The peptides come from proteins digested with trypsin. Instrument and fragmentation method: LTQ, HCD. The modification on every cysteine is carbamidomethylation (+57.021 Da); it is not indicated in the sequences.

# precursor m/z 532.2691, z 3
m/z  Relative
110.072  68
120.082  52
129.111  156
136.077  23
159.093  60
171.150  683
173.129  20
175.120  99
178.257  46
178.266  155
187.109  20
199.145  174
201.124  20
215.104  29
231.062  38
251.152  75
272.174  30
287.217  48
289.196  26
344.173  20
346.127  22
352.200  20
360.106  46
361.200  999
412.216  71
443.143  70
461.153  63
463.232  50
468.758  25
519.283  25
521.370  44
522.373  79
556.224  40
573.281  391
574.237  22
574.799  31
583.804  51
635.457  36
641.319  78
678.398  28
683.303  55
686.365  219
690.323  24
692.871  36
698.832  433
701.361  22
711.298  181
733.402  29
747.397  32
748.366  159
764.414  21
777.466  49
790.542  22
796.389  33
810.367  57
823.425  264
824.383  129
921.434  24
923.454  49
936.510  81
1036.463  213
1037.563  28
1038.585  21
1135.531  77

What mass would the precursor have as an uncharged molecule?
By the relation M = (m/z − 1.00728) × 3, M is 1593.785 Da.

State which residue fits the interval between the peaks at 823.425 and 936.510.
The step is 113.085; leucine or isoleucine (L/I) has residue mass 113.084 and matches it.

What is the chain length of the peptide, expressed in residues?
Residue count: 13.

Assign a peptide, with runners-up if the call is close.
VVDDETLHLPDWR
Certainty: 99%
Alternatives: nothing close

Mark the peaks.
{"imm. H": 110.072, "imm. W": 159.093, "a2": 171.150, "y1": 175.120, "internal VD-CO": 187.109, "b2": 199.145, "internal VD": 215.104, "internal DD": 231.062, "internal LH": 251.152, "y2-NH3": 344.173, "internal DET": 346.127, "internal TLH": 352.200, "internal DDE": 360.106, "y2": 361.200, "y6 2+": 412.216, "internal DDET": 461.153, "internal HLPD": 463.232, "y7 2+": 468.758, "y8 2+": 519.283, "y4": 573.281, "y9-H2O 2+": 574.799, "y9 2+": 583.804, "y10 2+": 641.319, "y5": 686.365, "y11-NH3 2+": 690.323, "y11 2+": 698.832, "y12 2+": 748.366, "y6": 823.425, "y7": 936.510, "y8": 1037.563}

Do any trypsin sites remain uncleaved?
No.